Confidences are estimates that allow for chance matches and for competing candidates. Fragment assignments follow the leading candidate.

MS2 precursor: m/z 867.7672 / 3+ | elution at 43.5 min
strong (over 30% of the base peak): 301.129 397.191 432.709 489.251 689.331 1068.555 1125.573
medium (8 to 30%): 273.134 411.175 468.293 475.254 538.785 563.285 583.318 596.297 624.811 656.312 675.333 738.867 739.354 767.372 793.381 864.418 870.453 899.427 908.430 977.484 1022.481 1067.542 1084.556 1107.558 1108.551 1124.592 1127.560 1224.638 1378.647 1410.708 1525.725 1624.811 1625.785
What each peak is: [(468.293, "y4"), (583.318, "y5"), (870.453, "y7"), (1068.555, "y9"), (1125.573, "y10"), (563.285, "y10^2"), (1224.638, "y11"), (1410.708, "y13"), (1525.725, "y14"), (1624.811, "y15"), (301.129, "b2"), (656.312, "b6"), (793.381, "b7"), (397.191, "b7^2"), (864.418, "b8"), (432.709, "b8^2"), (977.484, "b9"), (489.251, "b9^2"), (538.785, "b10^2"), (596.297, "b11^2"), (624.811, "b12^2"), (689.331, "b13^2"), (738.867, "b14^2"), (767.372, "b15^2"), (1107.558, "y10-H2O"), (1108.551, "y10-NH3"), (411.175, "b3-H2O"), (908.430, "b18-NH3^2"), (273.134, "a2")]
Proposed peptide: HYQGAVHALVDGEVGPTTWN(+0.98)HLAK [0.98]
Modified residues: deamidation on N20
Chemical formula: C117H173N33O35
Theoretical neutral mass: 2600.2772 Da
Precursor error: +1.0 ppm
Backbone bonds with an ion: 14 of 23
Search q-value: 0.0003
From protein: N-acetylmuramoyl-L-alanine amidase (Cell wall hydrolase) (Autolysin) (FRAAL2794, Q0RM14)
Protein's organism: Frankia alni
Measured neutral mass: 2600.280 Da
Residues whose order the peaks leave open: H1-Y2, Q3-V6, P16-T17, T18-W19, H21-K24

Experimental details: The sample comes from Frankia alni ACN14a. Conditions of this sample: strain: ACN14a. Proteins were cut into peptides with trypsin. For these measurements the instrument was Q Exactive.